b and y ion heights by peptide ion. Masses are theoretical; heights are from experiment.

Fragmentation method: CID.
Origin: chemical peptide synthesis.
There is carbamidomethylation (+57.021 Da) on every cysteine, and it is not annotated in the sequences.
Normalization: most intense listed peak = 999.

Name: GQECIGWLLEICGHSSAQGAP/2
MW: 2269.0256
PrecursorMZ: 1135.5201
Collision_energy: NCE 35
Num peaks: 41
372.188 53 y4
443.225 36 y5
475.161 64 b4
486.204 15 y10^2
530.257 14 y6
542.746 13 y11^2
588.245 122 b5
617.289 69 y7
645.266 23 b6
663.809 12 y13^2
754.348 52 y8
811.369 194 y9
813.391 88 y15^2
827.379 71 b14^2
831.345 153 b7
841.901 108 y16^2
870.895 33 b15^2
898.443 87 y17^2
914.411 25 b16^2
944.429 246 b8
949.930 152 b17^2
971.400 802 y10
978.459 96 y18^2
1013.959 999 b18^2
1042.980 565 y19^2
1057.514 323 b9
1084.484 769 y11
1186.556 330 b10
1213.527 531 y12
1299.640 467 b11
1326.611 474 y13
1439.695 564 y14
1459.671 228 b12
1625.774 297 y15
1653.751 180 b14
1682.796 595 y16
1740.783 89 b15
1795.880 52 y17
1827.815 135 b16
1898.852 214 b17
1955.910 4 y18

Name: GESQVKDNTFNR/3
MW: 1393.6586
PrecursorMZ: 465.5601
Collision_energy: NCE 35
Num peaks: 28
175.119 1 y1
187.071 134 b2
218.619 6 y3^2
269.143 15 y4^2
274.103 21 b3
289.162 41 y2
315.166 12 b6^2
326.164 10 y5^2
372.680 5 b7^2
402.162 15 b4
429.701 18 b8^2
436.230 152 y3
447.725 301 y7^2
480.225 40 b9^2
497.259 155 y8^2
501.230 30 b5
537.278 26 y4
553.759 16 b10^2
561.289 107 y9^2
604.805 999 y10^2
629.325 5 b6
651.321 6 y5
744.352 9 b7
766.348 9 y6
858.395 10 b8
894.443 1 y7
959.443 2 b9
993.511 1 y8

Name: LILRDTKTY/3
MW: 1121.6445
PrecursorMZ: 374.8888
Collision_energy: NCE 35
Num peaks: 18
206.116 1 y3^2
227.175 320 b2
256.639 1 y4^2
283.129 43 y2
340.259 9 b3
411.224 4 y3
420.769 7 b7^2
448.745 853 y7^2
471.293 37 b8^2
496.361 64 b4
505.287 999 y8^2
512.271 28 y4
611.388 3 b5
627.298 12 y5
712.435 1 b6
783.400 1 y6
840.530 1 b7
896.484 1 y7

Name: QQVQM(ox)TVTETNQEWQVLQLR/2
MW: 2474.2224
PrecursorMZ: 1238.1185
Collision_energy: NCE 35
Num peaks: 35
356.193 23 b3
416.262 193 y3
484.251 15 b4
529.346 568 y4
628.414 377 y5
631.287 21 b5
657.352 17 y10^2
707.875 22 y11^2
732.334 206 b6
756.473 585 y6
772.397 29 y12^2
831.403 100 b7
872.455 22 y14^2
922.979 44 y15^2
932.451 61 b8
942.552 575 y7
996.496 48 y16^2
1060.526 87 y17^2
1061.493 150 b9
1071.595 328 y8
1162.541 82 b10
1174.089 709 y19^2
1199.653 275 y9
1276.584 17 b11
1313.696 276 y10
1404.642 38 b12
1414.744 632 y11
1533.685 73 b13
1543.786 270 y12
1644.834 999 y13
1719.764 62 b14
1743.902 150 y14
1844.950 156 y15
1847.823 95 b15
1946.891 48 b16

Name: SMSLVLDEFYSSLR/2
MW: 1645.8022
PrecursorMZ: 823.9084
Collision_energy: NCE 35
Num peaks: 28
288.203 106 y2
306.112 26 b3
375.235 146 y3
419.196 54 b4
451.224 3 y7^2
462.267 311 y4
518.264 194 b5
565.280 11 y9^2
625.330 272 y5
631.348 130 b6
671.356 38 y11^2
714.872 107 y12^2
746.375 109 b7
772.399 231 y6
780.392 48 y13^2
875.418 99 b8
901.441 189 y7
1016.468 685 y8
1022.486 141 b9
1129.552 999 y9
1185.550 220 b10
1228.621 259 y10
1272.582 118 b11
1341.705 63 y11
1359.614 18 b12
1428.737 33 y12
1472.698 21 b13
1559.777 1 y13

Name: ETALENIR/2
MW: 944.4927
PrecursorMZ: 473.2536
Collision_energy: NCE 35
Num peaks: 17
175.119 116 y1
231.098 39 b2
266.148 29 y4^2
288.203 132 y2
302.135 16 b3
322.690 71 y5^2
358.208 145 y6^2
402.246 587 y3
408.732 10 y7^2
415.219 37 b4
531.289 999 y4
544.261 26 b5
644.373 170 y5
658.304 5 b6
715.410 143 y6
771.388 8 b7
816.457 2 y7